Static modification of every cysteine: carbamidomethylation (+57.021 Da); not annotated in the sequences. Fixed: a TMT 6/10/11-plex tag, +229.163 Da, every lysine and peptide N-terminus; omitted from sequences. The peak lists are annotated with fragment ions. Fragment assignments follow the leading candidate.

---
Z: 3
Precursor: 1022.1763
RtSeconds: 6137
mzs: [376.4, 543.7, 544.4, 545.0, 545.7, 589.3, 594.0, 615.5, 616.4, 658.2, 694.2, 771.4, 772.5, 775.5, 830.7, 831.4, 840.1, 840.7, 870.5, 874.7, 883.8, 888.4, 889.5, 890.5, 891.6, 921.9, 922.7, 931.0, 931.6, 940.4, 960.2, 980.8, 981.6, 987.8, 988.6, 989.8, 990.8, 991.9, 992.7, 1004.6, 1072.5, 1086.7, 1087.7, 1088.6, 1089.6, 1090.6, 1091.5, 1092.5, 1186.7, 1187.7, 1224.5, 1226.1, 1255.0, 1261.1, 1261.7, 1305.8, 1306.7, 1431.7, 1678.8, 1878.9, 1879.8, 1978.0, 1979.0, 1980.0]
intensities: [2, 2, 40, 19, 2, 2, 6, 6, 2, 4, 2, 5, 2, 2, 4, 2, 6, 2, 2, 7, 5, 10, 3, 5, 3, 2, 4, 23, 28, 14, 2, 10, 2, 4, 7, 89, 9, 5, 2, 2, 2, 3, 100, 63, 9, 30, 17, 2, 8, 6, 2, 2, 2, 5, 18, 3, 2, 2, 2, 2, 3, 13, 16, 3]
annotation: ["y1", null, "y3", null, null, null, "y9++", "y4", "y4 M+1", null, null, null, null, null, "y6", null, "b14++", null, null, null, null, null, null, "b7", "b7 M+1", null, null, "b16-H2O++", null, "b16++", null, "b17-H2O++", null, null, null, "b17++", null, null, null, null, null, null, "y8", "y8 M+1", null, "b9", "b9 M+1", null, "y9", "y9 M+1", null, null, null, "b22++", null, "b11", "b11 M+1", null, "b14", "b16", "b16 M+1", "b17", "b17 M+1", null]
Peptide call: SNSGSDLTVSQDEESLVPCSQAPAK (confidence 99%)
Calculated mass: 3063.5072 Da; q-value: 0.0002; Source protein: Protein TASOR 2 (TASOR2, Q5VWN6); Order not fixed by the main ion series: S1-L7, T8-V9, S10-Q11, D12-E14, S15-L16, P18-C19, S20-Q21, P23-A24

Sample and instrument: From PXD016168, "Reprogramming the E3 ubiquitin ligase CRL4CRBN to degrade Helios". The specimen is from Homo sapiens. The proteins had been digested by trypsin. Run on Orbitrap Fusion Lumos, fragmented with CID. Fragment masses are of low resolution, good to about 0.5 m/z.